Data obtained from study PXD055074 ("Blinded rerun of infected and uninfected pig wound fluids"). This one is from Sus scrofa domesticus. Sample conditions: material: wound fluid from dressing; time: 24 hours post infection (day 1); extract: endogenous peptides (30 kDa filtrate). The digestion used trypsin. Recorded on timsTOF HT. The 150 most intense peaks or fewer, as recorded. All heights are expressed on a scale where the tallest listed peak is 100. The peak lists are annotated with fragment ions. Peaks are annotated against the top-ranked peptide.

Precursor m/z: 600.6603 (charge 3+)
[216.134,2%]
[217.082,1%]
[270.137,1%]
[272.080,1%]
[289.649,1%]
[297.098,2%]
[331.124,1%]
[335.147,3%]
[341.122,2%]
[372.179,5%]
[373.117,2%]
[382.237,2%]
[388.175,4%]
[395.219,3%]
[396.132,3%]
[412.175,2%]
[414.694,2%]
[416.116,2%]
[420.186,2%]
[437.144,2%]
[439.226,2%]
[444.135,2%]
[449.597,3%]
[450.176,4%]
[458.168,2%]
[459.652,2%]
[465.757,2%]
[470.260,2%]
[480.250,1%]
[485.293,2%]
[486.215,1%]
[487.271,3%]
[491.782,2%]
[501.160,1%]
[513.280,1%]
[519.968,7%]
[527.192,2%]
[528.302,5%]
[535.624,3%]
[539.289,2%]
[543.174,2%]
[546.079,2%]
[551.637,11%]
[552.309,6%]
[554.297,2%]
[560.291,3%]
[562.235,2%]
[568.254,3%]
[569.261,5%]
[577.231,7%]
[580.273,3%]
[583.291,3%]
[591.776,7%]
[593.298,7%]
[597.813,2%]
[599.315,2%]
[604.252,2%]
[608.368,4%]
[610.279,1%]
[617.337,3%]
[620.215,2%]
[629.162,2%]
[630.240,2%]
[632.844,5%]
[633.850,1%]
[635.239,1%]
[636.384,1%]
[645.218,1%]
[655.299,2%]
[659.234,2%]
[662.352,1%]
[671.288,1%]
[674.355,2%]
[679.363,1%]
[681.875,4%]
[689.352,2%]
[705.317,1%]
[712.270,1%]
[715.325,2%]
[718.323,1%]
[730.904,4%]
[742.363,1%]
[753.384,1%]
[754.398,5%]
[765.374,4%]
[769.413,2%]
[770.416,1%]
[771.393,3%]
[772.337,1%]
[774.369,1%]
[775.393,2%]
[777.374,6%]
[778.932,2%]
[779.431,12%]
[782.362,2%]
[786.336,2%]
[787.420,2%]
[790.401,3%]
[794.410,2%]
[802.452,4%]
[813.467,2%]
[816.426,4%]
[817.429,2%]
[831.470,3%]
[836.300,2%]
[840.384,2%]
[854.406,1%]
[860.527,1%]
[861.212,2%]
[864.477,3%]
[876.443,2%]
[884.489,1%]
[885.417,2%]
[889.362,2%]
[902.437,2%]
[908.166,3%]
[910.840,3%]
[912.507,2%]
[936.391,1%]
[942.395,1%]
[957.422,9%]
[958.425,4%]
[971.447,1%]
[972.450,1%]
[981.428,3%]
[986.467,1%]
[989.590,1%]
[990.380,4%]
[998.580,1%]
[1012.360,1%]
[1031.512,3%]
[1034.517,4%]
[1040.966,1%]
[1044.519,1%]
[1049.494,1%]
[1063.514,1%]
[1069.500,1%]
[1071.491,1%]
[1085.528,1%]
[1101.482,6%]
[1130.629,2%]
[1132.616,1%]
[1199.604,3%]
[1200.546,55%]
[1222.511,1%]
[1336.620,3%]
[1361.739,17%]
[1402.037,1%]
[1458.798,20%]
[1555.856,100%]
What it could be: not identified
Observed mass: 1798.959 Da